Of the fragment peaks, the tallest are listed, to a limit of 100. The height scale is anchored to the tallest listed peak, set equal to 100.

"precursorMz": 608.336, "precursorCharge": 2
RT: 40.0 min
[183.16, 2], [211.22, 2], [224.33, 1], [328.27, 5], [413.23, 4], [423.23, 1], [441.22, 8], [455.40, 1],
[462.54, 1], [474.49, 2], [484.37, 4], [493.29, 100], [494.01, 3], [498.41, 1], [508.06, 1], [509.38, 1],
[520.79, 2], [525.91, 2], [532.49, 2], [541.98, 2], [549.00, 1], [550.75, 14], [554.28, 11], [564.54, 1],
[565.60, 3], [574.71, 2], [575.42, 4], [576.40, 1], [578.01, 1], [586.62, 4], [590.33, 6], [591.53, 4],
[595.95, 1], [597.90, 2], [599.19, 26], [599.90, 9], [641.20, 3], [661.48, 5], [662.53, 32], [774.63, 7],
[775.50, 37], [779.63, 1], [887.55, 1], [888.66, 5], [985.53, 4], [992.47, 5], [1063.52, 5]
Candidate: DDPIISTHLAK[Label:13C(6)] (prob. 0.99)
Modifications: a heavy SILAC label on K11
Intensity explained: 79%
Source protein: 26S proteasome non-ATPase regulatory subunit 11 (Psmd11, Q8BG32)
Taxon: Mus musculus
Precursor neutral mass: 1214.657 Da
Identified fragments: y(4) (474.49), y(5) (575.42), y(6) (662.53), y(7) (775.50), y(8) (888.66), y(9) (985.53), y(9)++ (493.29), y(10)++ (550.75), b(3) (328.27), b(4) (441.22), b(5) (554.28), b(6) (641.20), b(9) (992.47), b(10) (1063.52), y(9)-H2O++ (484.37), a(4) (413.23), precursor-H2O++ (599.19), y(5) M+1 (576.40)

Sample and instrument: Sampled organism(s): Mus musculus. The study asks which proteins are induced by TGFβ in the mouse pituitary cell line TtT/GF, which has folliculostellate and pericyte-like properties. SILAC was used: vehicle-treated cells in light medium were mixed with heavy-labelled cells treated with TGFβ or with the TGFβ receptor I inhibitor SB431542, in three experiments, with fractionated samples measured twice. TtT/GF cells SILAC-labelled (light Arg/Lys vs 13C6 Arg/Lys); vehicle (light) mixed with TGFβ or SB431542 (heavy) samples; proteins fractionated into about 24 fractions; LC-MS/MS on LTQ Orbitrap. Experimental condition: strain: TtT/GF; material: cultured cells; silac mix: vehicle (light) and TGFβ (heavy); fraction: fraction 7. The sample was digested using trypsin. The instrument was LTQ Orbitrap. Fragment m/z values are accurate only to about 0.5.